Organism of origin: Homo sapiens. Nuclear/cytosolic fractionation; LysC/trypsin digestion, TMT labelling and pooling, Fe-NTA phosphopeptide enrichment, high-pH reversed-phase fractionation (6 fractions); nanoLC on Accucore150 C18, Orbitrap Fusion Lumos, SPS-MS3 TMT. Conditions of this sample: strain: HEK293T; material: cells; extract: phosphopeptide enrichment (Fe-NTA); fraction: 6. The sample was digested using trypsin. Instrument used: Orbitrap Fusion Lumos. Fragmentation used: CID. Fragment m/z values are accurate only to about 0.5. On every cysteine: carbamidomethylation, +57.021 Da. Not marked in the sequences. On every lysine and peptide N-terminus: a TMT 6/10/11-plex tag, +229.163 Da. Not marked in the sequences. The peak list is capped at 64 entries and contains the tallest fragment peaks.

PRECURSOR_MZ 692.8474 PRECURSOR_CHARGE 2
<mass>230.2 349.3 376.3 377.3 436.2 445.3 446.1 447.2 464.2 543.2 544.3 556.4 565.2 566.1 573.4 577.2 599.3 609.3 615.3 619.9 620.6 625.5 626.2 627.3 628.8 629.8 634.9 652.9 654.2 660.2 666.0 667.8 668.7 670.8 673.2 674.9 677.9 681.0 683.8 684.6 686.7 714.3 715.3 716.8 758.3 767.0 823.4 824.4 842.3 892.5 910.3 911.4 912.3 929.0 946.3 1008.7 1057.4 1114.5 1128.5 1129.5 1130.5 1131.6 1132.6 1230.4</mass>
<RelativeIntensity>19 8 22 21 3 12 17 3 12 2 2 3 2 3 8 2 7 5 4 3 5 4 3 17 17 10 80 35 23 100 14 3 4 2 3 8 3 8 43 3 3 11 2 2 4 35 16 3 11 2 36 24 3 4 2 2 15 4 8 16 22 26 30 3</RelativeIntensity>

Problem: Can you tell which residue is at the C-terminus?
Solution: Lysine, symbol K.

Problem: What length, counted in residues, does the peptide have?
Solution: It contains 7 residues.

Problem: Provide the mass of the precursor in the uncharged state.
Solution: 1383.680 Da, the result of (m/z minus 1.00728) times 2.

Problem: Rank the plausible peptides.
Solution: FSYSQS[Phospho]K
How sure: firm, 99%

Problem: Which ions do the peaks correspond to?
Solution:
376.3,y1
543.2,y2
758.3,y4
464.2,b2
627.3,b3
714.3,b4
842.3,b5
445.3,y2-H3PO4
573.4,y3-H3PO4
654.2,y3-NH3
660.2,y4-H3PO4
823.4,y5-H3PO4
910.3,y6-H3PO4
446.1,b2-H2O
609.3,b3-H2O
436.2,a2
599.3,a3
683.8,prec-H2O²⁺
715.3,b4 13C

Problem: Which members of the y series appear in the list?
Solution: y1, y2 and y4.

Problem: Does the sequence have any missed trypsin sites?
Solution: No, none.

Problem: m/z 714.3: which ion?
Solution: That's b4 at m/z 714.3, in other words the first 4 residues (FSYS), charge 1+.

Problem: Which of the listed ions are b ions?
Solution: b2, b3, b4 and b5.